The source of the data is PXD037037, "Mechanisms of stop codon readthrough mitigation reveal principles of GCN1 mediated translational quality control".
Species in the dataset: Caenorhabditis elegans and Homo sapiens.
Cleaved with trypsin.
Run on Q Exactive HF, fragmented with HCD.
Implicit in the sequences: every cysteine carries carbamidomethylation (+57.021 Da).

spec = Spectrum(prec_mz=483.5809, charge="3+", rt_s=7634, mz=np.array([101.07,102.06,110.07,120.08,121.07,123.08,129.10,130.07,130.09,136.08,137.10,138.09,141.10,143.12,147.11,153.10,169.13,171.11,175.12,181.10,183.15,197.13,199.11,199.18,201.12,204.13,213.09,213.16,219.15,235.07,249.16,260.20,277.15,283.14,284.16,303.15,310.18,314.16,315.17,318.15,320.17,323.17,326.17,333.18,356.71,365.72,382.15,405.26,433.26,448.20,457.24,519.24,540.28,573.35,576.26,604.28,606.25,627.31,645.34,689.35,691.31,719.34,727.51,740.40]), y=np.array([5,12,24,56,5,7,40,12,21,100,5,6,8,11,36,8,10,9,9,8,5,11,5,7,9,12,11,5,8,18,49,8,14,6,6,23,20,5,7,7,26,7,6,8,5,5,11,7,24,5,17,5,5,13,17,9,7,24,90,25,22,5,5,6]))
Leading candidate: YRLPDISM(ox)FYK (0.99)
Mods: oxidation on M8
Molecular formula: C68H101N15O18S
Monoisotopic mass: 1447.7170 Da
Error: +2.7 ppm
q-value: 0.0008
Observed mass: 1447.721 Da
Residues whose order the peaks leave open: Y1-R2, P4-D5
Fragment ions:
120.08	imm F
129.10	y1-18
130.09	y1-17
136.08	imm Y
147.11	y1
201.12	int(IS)
213.09	int(PD)
235.07	int(SM(ox))
303.15	b2-17
310.18	y2
320.17	b2
323.17	b5^2+
326.17	int(LPD)
382.15	int(SM(ox)F)
405.26	a3
433.26	b3
457.24	y3
540.28	y4-64
604.28	y4
627.31	y5-64
645.34	b5
691.31	y5
740.40	y6-64